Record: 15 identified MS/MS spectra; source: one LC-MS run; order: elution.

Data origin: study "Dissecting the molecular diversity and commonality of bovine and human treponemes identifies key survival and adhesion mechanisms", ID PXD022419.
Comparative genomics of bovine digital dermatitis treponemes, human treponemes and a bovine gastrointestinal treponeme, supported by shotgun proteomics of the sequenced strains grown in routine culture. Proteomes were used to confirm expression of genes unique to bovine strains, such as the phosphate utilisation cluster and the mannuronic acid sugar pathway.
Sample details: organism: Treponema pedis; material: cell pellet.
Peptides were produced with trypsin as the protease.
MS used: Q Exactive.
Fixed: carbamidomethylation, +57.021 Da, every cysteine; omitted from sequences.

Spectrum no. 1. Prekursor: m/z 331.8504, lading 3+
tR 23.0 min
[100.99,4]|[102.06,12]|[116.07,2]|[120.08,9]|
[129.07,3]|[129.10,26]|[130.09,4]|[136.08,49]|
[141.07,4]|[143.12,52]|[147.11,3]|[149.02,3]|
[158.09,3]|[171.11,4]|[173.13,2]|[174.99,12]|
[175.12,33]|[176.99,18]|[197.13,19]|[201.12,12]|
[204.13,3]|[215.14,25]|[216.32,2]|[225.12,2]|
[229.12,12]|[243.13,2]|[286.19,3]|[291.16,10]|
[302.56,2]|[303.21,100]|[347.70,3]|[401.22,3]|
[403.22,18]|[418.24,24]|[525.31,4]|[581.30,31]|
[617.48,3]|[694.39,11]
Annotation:
102.06,imm E
136.08,imm Y
143.12,a2
158.09,y1-17
171.11,b2
175.12,y1
201.12,int. VE-28
215.14,int. EL-28
225.12,int. EL-18
229.12,int. VE
243.13,int. EL
286.19,y2-17
291.16,y4^2+
303.21,y2
347.70,y5^2+
401.22,y3-17
403.22,y6-18^2+
418.24,y3
581.30,y4
694.39,y5
Sequence: AVELYDKR - very strong, 99%
Formula: C44H72N12O14

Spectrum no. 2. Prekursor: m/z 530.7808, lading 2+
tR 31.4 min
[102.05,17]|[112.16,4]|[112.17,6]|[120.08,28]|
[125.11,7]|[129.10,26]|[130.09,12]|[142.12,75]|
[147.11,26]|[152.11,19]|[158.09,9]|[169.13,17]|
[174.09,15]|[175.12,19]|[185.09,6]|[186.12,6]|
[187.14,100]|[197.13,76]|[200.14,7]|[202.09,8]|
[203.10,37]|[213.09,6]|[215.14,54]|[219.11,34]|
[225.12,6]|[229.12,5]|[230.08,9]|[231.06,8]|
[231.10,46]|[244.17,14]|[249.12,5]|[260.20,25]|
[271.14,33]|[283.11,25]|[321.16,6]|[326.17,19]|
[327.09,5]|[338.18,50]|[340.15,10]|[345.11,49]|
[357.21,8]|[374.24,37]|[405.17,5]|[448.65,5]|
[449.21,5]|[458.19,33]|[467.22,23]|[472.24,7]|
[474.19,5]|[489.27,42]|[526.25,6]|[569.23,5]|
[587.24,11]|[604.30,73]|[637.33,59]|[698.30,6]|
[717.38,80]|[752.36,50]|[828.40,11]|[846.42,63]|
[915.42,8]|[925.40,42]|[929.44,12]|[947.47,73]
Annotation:
102.05,imm E
129.10,y1-18
130.09,y1-17
147.11,y1
187.14,a2
197.13,b2-18
203.10,int. TE-28
213.09,int. TE-18
215.14,b2
229.12,int. ID
230.08,int. DN
231.06,int. DD
231.10,int. TE
260.20,y2
326.17,b3-18
345.11,int. DDN
357.21,y3-17
374.24,y3
458.19,int. IDDN
472.24,y4-17
489.27,y4
604.30,y5
717.38,y6
846.42,y7
947.47,y8
Sequence: ITEIDDNLK - very strong, 99%
Formula: C45H77N11O18
Probable co-eluting peptide: M[Oxidation]YDGIEYR (2+), giving y1 175.12, y2 338.18, y3 467.22, y5 637.33, y6 752.36, y7 915.42

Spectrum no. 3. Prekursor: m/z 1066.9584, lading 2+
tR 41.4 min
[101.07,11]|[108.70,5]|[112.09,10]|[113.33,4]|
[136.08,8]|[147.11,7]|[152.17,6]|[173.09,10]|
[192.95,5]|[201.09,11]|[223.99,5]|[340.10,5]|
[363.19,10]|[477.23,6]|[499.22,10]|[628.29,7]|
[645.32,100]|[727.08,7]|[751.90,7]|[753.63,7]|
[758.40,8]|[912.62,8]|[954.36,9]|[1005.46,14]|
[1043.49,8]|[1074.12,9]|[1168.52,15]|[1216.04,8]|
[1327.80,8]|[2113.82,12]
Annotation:
101.07,imm Q
136.08,imm Y
147.11,y1
173.09,a2
201.09,b2
363.19,y3
477.23,y4
499.22,int. PANTD
628.29,y6-17
645.32,y6
758.40,y7
1005.46,y9
1168.52,y10
Sequence: AEQDSDGYVYSCLPANTDK - strong, 90%
Formula: C89H133N23O36S

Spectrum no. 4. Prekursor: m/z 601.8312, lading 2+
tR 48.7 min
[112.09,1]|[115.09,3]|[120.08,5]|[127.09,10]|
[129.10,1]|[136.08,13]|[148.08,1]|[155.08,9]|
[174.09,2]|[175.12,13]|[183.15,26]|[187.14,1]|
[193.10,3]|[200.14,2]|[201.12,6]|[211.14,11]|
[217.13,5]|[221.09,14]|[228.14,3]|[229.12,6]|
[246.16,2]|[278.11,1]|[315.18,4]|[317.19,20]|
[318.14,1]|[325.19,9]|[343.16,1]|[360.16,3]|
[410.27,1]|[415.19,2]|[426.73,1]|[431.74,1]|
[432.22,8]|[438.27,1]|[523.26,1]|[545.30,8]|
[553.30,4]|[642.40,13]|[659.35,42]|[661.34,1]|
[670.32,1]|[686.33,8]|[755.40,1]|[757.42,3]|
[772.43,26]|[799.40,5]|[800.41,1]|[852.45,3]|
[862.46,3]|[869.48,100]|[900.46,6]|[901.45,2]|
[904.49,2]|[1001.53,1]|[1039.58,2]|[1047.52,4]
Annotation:
112.09,imm R-17
136.08,imm Y
175.12,y1
183.15,int. IP-28
193.10,a2
200.14,int. LN-28
201.12,int. ID-28
211.14,int. IP
221.09,b2
228.14,int. LN
229.12,int. ID
246.16,y2
317.19,y3
325.19,int. PLN
343.16,int. NID
415.19,y4-17
426.73,y8-17^2+
432.22,y4
438.27,int. IPLN
545.30,y5
553.30,int. PLNID
659.35,y6
755.40,y7-17
772.43,y7
852.45,y8-17
869.48,y8
Sequence: YGIPLNIDAAR - very strong, 99%
Formula: C54H87N15O16

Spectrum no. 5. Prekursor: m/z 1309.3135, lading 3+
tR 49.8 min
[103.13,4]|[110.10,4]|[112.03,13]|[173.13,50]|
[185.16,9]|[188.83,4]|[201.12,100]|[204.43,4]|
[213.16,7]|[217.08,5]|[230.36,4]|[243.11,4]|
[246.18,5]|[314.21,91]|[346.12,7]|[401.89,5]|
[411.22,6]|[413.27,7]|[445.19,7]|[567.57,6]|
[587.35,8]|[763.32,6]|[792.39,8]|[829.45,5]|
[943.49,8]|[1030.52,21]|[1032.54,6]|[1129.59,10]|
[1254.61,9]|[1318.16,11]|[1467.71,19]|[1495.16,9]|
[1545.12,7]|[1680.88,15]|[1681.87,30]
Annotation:
173.13,y3^2+
185.16,int. VL-28
201.12,b2
213.16,int. VL
217.08,int. TD
243.11,int. NQ
246.18,y2
314.21,b3
346.12,int. TDE
413.27,b4
587.35,y5
829.45,y8
943.49,y9
1030.52,y10
1129.59,y11
1467.71,y30^2+
1680.88,y17
Sequence: TVLVTDEYAGQDGASQSLADSHPLGNAVVSNGNANQVVK - strong, 90%
Formula: C165H265N49O62

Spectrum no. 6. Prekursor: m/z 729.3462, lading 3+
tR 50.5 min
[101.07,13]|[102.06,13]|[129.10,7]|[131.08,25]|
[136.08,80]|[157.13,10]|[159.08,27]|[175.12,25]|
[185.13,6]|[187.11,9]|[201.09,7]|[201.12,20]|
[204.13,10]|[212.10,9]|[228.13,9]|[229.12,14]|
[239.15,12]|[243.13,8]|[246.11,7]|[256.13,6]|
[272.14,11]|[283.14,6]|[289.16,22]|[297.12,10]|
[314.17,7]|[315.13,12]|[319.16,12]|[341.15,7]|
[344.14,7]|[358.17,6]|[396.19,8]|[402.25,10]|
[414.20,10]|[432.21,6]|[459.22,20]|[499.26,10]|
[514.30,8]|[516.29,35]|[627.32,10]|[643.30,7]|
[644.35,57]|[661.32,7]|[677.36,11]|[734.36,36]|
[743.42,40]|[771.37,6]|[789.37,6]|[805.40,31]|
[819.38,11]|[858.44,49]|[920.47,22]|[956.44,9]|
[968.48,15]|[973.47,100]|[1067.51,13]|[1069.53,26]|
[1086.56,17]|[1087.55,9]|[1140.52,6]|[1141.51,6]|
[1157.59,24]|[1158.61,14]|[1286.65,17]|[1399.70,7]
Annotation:
129.10,y1-18
136.08,imm Y
187.11,y2-17
204.13,y2
319.16,y3
734.36,b6
805.40,b7
819.38,y8
968.48,b8
1140.52,b10
Sequence: RPAFFDAYGDNLDTNAVDGK - strong, 90%
Formula: C96H140N26O33
Probable co-eluting peptide: SASSVQTQIEAIDDVQNINR (3+), giving b2 159.08, y1 175.12, b3 246.11, y2 289.16, y3 402.25, b5 432.21, y4 516.29, y5 644.35, b7 661.32, y6 743.42, y7 858.44, y8 973.47, y9 1086.56, y10 1157.59

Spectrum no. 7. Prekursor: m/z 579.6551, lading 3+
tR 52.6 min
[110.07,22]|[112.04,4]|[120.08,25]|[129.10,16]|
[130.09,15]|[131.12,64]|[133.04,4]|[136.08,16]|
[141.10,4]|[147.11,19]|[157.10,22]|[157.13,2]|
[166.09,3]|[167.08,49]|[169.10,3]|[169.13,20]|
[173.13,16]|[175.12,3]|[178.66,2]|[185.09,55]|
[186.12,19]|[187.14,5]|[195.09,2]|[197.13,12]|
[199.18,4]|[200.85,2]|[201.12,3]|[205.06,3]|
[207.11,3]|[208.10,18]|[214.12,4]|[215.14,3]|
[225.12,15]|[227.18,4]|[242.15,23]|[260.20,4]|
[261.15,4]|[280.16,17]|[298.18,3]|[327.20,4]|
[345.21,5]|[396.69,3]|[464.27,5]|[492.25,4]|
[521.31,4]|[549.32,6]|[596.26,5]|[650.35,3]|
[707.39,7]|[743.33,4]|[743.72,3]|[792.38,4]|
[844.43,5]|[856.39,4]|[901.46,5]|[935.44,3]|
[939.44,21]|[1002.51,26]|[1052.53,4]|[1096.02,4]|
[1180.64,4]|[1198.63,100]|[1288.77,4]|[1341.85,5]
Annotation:
110.07,imm H
120.08,imm F
129.10,y1-18
130.09,y1-17
147.11,y1
225.12,b2-17
242.15,b2
260.20,y2
261.15,y4^2+
280.16,int. PSI-18
298.18,int. PSI
492.25,int. PVTGH
521.31,y4
707.39,y5
901.46,y7
1002.51,y8
1180.64,y10-18
1198.63,y10
Sequence: LQPSIPVTGHWNFIK - very strong, 99%
Formula: C83H125N21O20

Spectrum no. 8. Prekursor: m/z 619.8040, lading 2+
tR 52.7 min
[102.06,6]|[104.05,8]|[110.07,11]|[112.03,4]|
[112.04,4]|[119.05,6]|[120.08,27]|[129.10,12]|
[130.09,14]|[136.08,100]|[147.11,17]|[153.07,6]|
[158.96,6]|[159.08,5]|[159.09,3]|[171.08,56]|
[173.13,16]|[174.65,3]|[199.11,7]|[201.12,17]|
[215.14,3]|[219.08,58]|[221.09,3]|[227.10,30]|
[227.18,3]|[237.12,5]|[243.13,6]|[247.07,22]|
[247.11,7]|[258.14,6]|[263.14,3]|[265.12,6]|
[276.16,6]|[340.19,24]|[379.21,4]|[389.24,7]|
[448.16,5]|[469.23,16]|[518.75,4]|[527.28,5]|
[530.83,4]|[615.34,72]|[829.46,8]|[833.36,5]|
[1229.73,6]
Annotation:
102.06,imm E
104.05,imm M
129.10,y1-18
130.09,y1-17
136.08,imm Y
147.11,y1
199.11,int. PE-28
215.14,int. TL
219.08,a2
227.10,int. PE
237.12,int. YT-28
243.13,int. EL
247.07,b2
247.11,int. YT-18
258.14,y2-18
265.12,int. YT
276.16,y2
340.19,int. LPE
389.24,y3
469.23,int. PELE
615.34,y5
Sequence: DMYTLPELEK - very strong, 99%
Formula: C55H87N11O19S

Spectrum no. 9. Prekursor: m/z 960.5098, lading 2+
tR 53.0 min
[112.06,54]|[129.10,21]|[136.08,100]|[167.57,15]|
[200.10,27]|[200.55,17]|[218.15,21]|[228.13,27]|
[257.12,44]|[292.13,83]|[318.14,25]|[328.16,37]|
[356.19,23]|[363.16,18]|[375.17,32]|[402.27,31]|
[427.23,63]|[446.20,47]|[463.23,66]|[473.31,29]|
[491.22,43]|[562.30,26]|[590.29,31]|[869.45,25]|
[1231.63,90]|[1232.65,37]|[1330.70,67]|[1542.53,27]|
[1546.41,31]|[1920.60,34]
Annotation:
129.10,y1-18
136.08,imm Y
200.10,int. AGA
218.15,y2
228.13,int. GAV
257.12,int. AGAG
292.13,b3
363.16,b4
402.27,y4
463.23,a6
473.31,y5
491.22,b6
562.30,a7
590.29,b7
1231.63,y13
1330.70,y14
Sequence: YAGAGAVVGATGTEELAAIAK - strong, 90%
Formula: C84H138N22O29

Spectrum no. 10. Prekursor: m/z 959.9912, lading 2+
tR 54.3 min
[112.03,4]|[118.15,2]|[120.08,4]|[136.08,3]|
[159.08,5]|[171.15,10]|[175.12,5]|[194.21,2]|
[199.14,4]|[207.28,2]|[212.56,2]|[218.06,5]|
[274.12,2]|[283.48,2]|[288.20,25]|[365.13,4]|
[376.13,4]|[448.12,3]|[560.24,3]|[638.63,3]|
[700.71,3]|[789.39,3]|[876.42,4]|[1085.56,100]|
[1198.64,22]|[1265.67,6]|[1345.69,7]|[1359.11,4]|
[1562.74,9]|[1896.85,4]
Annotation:
120.08,imm F
159.08,int. SA
171.15,a2
175.12,y1
199.14,b2
218.06,int. GC
288.20,y2
365.13,int. GCF
376.13,int. SAGC
1085.56,y9
1198.64,y10
1345.69,y11
1562.74,y13
Sequence: VVSAGCFLPLSEQQDIR - strong, 90%
Formula: C83H135N23O27S

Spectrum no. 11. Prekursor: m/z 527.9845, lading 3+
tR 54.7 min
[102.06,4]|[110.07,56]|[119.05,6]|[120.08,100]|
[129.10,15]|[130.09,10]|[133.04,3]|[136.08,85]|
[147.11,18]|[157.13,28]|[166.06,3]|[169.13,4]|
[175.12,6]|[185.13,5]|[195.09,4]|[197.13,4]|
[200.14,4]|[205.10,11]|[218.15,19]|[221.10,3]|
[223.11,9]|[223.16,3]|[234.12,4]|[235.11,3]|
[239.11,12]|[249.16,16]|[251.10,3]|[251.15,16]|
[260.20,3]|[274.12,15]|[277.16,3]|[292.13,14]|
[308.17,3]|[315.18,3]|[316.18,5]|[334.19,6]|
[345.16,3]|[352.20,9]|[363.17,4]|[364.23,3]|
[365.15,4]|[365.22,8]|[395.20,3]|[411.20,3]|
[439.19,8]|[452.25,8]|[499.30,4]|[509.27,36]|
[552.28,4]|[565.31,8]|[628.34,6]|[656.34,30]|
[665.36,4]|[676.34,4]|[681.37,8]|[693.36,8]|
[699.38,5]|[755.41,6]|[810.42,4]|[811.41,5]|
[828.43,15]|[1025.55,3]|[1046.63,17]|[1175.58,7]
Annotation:
110.07,imm H
129.10,y1-18
130.09,y1-17
136.08,imm Y
147.11,y1
157.13,a2
185.13,b2
260.20,y2
334.19,int. HPV
352.20,int. LTH
365.15,int. SYN
1046.63,y9
Sequence: ALLTHPVLSYNILK - strong, 90%
Formula: C75H124N18O19
Probable co-eluting peptide: YLLHTAEVFGSFAK (3+), giving y2 218.15, b2 277.16, y3 365.22, y4 452.25, y5 509.27, y6 656.34, b6 699.38, y7 755.41, b7 828.43

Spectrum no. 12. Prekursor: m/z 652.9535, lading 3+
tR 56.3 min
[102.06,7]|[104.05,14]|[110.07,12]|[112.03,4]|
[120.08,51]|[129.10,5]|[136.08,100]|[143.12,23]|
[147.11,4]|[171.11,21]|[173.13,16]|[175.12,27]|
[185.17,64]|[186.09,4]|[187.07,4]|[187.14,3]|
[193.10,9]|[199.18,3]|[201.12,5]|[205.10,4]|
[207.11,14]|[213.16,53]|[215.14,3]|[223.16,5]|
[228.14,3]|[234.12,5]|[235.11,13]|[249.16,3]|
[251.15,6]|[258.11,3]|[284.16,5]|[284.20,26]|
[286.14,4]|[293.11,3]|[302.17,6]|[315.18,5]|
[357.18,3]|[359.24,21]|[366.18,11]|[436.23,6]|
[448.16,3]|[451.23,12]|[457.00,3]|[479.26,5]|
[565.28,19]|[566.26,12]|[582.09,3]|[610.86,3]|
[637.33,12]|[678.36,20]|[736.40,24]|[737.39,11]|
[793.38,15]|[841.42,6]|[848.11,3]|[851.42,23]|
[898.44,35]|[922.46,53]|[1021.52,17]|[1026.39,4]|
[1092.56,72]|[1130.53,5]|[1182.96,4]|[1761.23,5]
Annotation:
102.06,imm E
104.05,imm M
120.08,imm F
136.08,imm Y
175.12,y1
207.11,a2
235.11,b2
357.18,int. LEN
436.23,y3
565.28,y4
678.36,y5
841.42,y6
898.44,y7
1130.53,y9
Sequence: AYEQDGYTMGYLENFR - very strong, 99%
Formula: C87H121N21O29S
Probable co-eluting peptide: IVAVADVYDALR (2+), giving b2 213.16, b3 284.20, y3 359.24, y5 637.33, y6 736.40, y8 922.46, y10 1092.56

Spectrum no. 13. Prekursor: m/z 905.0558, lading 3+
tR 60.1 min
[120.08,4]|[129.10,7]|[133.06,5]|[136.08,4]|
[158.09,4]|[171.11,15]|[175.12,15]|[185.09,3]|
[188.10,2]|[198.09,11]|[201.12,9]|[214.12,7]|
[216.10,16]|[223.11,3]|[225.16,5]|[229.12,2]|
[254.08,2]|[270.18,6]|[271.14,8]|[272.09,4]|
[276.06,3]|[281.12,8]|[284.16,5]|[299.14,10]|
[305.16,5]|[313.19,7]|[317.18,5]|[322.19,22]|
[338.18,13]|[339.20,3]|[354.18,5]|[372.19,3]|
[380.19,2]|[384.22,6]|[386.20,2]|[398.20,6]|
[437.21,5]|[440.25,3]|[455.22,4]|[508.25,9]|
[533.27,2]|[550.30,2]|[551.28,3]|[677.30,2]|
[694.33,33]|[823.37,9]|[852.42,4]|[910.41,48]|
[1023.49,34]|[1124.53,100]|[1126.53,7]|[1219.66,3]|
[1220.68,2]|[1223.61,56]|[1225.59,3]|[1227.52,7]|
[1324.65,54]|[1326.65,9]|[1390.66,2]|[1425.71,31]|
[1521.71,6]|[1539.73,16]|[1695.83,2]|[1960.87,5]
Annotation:
136.08,imm Y
158.09,y1-17
175.12,y1
276.06,b2
338.18,y2
852.42,y8
1227.52,y11
1960.87,y18
Sequence: DCSYNIPDLDGHVEMDAAGLSDYR - strong, 90%
Formula: C113H169N31O43S2
Probable co-eluting peptide: IGVNTTVTLSEWGEFR (2+), giving b2 171.11, b3 270.18, y2 322.19, b4 384.22, y4 508.25, y5 694.33, y6 823.37, y7 910.41, y8 1023.49, y9 1124.53, y10 1223.61, y11 1324.65, y12 1425.71, y13 1539.73, y15 1695.83

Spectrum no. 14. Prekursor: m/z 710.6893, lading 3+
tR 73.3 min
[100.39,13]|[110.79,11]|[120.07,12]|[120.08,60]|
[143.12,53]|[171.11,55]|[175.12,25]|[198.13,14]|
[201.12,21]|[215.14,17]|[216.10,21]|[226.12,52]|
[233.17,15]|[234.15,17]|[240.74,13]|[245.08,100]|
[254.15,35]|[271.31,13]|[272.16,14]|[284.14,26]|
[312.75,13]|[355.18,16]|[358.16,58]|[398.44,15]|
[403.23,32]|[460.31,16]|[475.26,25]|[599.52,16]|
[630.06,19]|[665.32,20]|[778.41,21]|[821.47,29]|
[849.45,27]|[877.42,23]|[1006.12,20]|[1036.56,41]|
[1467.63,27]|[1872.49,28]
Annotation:
120.08,imm F
175.12,y1
245.08,b2
358.16,b3
403.23,y3
475.26,int. IFDV
665.32,y5
778.41,y6
849.45,y7
Sequence: EDLIPQNTSPWAIFDVER - strong, 90%
Formula: C96H144N24O31

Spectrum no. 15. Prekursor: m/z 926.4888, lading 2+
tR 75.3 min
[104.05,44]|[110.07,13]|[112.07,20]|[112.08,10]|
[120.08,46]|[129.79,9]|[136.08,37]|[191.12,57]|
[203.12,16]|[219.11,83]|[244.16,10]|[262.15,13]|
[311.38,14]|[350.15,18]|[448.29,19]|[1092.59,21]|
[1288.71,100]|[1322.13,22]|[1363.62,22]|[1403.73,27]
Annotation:
104.05,imm M
120.08,imm F
191.12,a2
219.11,b2
262.15,y2
350.15,b3
1092.59,y9
1288.71,y11
1403.73,y12
Sequence: AFMVDPVFLQTVIESR - strong, 90%
Formula: C85H134N20O24S